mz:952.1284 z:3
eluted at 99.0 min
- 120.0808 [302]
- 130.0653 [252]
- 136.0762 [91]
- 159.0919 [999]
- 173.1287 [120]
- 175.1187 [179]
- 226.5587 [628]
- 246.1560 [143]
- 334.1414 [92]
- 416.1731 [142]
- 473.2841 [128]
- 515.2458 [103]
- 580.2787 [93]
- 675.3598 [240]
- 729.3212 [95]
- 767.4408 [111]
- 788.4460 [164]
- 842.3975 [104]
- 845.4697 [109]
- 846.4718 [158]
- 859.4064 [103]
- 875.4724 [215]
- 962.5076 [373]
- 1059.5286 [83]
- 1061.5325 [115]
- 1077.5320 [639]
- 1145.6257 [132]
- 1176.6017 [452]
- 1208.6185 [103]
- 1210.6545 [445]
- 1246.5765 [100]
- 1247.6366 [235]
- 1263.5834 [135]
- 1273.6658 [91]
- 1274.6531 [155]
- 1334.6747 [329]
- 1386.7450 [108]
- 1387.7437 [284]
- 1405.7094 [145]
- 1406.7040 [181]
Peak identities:
y1+ +R 175.1187
y2+ +A 246.1560
y4+ +NL 473.2841
y5+ +W(+15.99) 675.3598
y6+ +I 788.4460
y7+ +S 875.4724
y8+ +S 962.5076
y10+ +VD 1176.6017
y11+ +A 1247.6366
y12+ +S 1334.6747
y13+ +A 1405.7094
b8+ 859.4064
b10+ +FA 1077.5320
b12+ +DA 1263.5834
b8-NH3+ 842.3975
b12-NH3+ 1246.5765
a2+ 173.1287
int. FAD 334.1414
Imm-F 120.0808
Imm-W 159.0919
y13+ isotope 1406.7040
Best match: LSNTDNTLFADAWASAVDSSIW(+15.99)NLAR, strong, 90%
Calculated monoisotopic mass: 2853.3570 Da
Matched intensity: 62%
Protein: alpha-1,2-Mannosidase (FOMPIDRAFT_59833, S8E667)
Protein positions: 238-263
Order not shown by the fragments: L1-L8, F9-A10, D11-A12, V17-D18, N23-L24

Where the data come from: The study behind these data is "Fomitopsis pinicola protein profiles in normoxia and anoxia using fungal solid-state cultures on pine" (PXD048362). Organism of origin: Fomitopsis pinicola. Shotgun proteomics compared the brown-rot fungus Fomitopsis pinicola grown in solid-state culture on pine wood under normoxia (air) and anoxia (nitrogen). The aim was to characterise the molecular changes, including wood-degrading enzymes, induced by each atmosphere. The digest was prepared with trypsin. The instrument in this experiment was Orbitrap Exploris 480.